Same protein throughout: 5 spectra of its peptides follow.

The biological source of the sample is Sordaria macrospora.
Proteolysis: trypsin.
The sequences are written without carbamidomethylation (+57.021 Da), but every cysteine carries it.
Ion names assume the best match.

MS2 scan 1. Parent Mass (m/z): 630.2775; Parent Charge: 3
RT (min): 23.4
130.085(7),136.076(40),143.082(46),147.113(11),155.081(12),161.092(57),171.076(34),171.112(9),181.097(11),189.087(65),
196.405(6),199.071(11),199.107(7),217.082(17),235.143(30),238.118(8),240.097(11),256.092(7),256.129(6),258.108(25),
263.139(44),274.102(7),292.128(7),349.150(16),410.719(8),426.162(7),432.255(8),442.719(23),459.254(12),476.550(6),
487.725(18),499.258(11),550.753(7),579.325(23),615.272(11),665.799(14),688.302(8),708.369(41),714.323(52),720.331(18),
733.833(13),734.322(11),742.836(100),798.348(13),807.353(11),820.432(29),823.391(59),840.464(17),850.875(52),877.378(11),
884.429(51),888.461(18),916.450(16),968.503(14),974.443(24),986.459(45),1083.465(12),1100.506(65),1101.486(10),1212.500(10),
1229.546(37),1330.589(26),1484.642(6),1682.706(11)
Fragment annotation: y1+ 147.113, y3+ 432.255, y4+ 579.325, y5+ 708.369, y6+ 823.391, y7+ 986.459, y8+ 1100.506, y8++ 550.753, y9+ 1229.546, y9++ 615.272, y10+ 1330.589, y10++ 665.799, y11++ 714.323, y12++ 742.836, y14++ 850.875, b2+ 189.087, y1-NH3+ 130.085, y8-NH3+ 1083.465, y9-NH3+ 1212.500, y12-H2O++ 733.833, y12-NH3++ 734.322, y14-H2O+ 1682.706, b2-H2O+ 171.076, b3-H2O+ 258.108, a2+ 161.092, internal-GP 155.081, internal-PT-CO 171.112, internal-PT-H2O 181.097, internal-SE-H2O 199.071, internal-PT 199.107, internal-SE 217.082, internal-GPT-H2O 238.118, internal-SEG-H2O 256.092, internal-GPT 256.129, internal-SEG 274.102, Y immonium 136.076
Candidate: STSEGPTENYDEFREK, 99%

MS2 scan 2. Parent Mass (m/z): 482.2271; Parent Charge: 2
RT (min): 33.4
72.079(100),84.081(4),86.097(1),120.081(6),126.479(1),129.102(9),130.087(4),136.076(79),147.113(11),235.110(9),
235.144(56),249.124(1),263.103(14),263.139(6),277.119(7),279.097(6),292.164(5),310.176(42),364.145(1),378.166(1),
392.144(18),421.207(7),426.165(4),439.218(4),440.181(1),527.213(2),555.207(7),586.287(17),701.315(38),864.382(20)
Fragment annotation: y1+ 147.113, y2+ 310.176, y3+ 439.218, y4+ 586.287, y5+ 701.315, y6+ 864.382, b2+ 263.139, b3+ 378.166, y1-H2O+ 129.102, y1-NH3+ 130.087, y2-H2O+ 292.164, y3-H2O+ 421.207, a2+ 235.144, internal-FE-CO 249.124, internal-DF 263.103, internal-FE 277.119, internal-YD 279.097, internal-DFE 392.144, internal-YDF 426.165, internal-FEY 440.181, internal-YDFE 555.207, V immonium 72.079, K-NH3 immonium 84.081, F immonium 120.081, Y immonium 136.076
Candidate: VYDFEYK, 99%

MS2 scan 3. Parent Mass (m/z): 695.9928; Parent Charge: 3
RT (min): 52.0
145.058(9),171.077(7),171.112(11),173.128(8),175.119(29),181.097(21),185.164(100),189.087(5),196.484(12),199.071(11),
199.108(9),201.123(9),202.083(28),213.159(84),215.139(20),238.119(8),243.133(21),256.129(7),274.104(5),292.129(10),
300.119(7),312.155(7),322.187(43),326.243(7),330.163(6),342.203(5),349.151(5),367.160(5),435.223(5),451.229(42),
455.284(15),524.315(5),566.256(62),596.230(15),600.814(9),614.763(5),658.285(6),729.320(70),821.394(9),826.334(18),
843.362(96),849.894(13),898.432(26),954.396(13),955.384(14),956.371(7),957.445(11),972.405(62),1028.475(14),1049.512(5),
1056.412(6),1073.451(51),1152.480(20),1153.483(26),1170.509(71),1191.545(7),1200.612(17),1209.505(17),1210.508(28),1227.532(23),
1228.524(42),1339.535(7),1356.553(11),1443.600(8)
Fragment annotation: y1+ 175.119, y2+ 322.187, y3+ 451.229, y4+ 566.256, y5+ 729.320, y6+ 843.362, y7+ 972.405, y8+ 1073.451, y9+ 1170.509, y10+ 1227.532, y12+ 1443.600, b2+ 213.159, b3+ 326.243, b4+ 455.284, y6-NH3+ 826.334, y7-H2O+ 954.396, y7-NH3+ 955.384, y9-NH3+ 1153.483, y10-H2O+ 1209.505, y10-NH3+ 1210.508, y11-NH3+ 1339.535, a2+ 185.164, internal-ST-H2O 171.077, internal-PT-CO 171.112, internal-PT-H2O 181.097, internal-ST 189.087, internal-PT 199.108, internal-IE-CO 215.139, internal-GPT-H2O 238.119, internal-IE 243.133, internal-GPT 256.129, internal-SEG 274.104, internal-IES-H2O 312.155, internal-IES 330.163, internal-VIE 342.203
Candidate: IVIESTSEGPTENYDEFR, 99%

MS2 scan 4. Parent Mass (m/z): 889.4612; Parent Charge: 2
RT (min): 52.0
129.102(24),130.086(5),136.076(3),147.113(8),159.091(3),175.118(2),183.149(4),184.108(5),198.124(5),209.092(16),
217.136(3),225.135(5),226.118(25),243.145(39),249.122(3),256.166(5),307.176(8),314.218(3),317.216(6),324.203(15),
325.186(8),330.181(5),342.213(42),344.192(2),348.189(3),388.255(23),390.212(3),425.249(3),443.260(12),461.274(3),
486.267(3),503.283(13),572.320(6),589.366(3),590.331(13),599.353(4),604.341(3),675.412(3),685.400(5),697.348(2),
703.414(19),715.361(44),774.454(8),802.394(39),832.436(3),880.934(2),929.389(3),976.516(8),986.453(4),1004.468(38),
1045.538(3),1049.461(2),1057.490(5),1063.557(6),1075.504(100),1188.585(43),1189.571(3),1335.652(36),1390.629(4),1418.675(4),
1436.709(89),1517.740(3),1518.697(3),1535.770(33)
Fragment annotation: y1+ 147.113, y3+ 317.216, y4+ 388.255, y5+ 503.283, y7+ 715.361, y8+ 802.394, y9+ 1004.468, y10+ 1075.504, y11+ 1188.585, y12+ 1335.652, y13+ 1436.709, y14+ 1535.770, y15++ 832.436, b2+ 243.145, b3+ 342.213, b4+ 443.260, b5+ 590.331, b6+ 703.414, b7+ 774.454, b8+ 976.516, b9+ 1063.557, y1-H2O+ 129.102, y1-NH3+ 130.086, y7-H2O+ 697.348, y9-H2O+ 986.453, y10-H2O+ 1057.490, b2-H2O+ 225.135, b2-NH3+ 226.118, b3-H2O+ 324.203, b3-NH3+ 325.186, b4-H2O+ 425.249, b5-H2O+ 572.320, b6-H2O+ 685.400, b9-H2O+ 1045.538, a3+ 314.218, internal-TF 249.122, internal-VTF-H2O 330.181, internal-VTF 348.189, internal-VTFI 461.274, W immonium 159.091
Candidate: NKVTFIAW[+15.9949]SPDDAGIK, 90%

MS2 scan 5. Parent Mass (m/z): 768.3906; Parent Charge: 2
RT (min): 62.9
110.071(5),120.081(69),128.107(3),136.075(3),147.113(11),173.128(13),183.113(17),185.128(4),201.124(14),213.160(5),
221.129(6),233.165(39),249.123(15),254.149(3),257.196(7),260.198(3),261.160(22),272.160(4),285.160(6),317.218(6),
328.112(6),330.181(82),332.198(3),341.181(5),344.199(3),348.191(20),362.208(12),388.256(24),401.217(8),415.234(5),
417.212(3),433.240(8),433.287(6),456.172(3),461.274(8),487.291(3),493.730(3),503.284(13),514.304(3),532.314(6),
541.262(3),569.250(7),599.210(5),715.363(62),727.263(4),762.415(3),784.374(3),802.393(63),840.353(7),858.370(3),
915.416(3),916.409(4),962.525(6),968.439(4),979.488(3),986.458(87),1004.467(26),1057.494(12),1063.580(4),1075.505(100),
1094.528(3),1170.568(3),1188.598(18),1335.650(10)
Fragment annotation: y1+ 147.113, y2+ 260.198, y3+ 317.218, y4+ 388.256, y5+ 503.284, y7+ 715.363, y8+ 802.393, y9+ 1004.467, y10+ 1075.505, y11+ 1188.598, y12+ 1335.650, b2+ 201.124, b3+ 348.191, b4+ 461.274, b5+ 532.314, y8-H2O+ 784.374, y9-H2O+ 986.458, y9-H2O++ 493.730, y10-H2O+ 1057.494, y11-H2O+ 1170.568, b2-H2O+ 183.113, b3-H2O+ 330.181, b5-H2O+ 514.304, a2+ 173.128, internal-IA 185.128, internal-TF-CO 221.129, internal-FI-CO 233.165, internal-TF 249.123, internal-FI 261.160, internal-PDD 328.112, internal-FIA 332.198, internal-TFI-H2O 344.199, internal-TFI 362.208, internal-PDDAG 456.172, F immonium 120.081
Candidate: VTFIAW[+15.9949]SPDDAGIK, 90%

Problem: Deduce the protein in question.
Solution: Cofilin (SMACR_12757, A0A8S9A0L3).

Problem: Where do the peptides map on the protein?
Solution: IVIESTSEGPTENYDEFR (19-36), STSEGPTENYDEFREK (23-38), VYDFEYK (59-65), NKVTFIAWSPDDAGIK (74-89), VTFIAWSPDDAGIK (76-89).

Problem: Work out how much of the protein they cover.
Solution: 43 of the 135 residues, or 32%.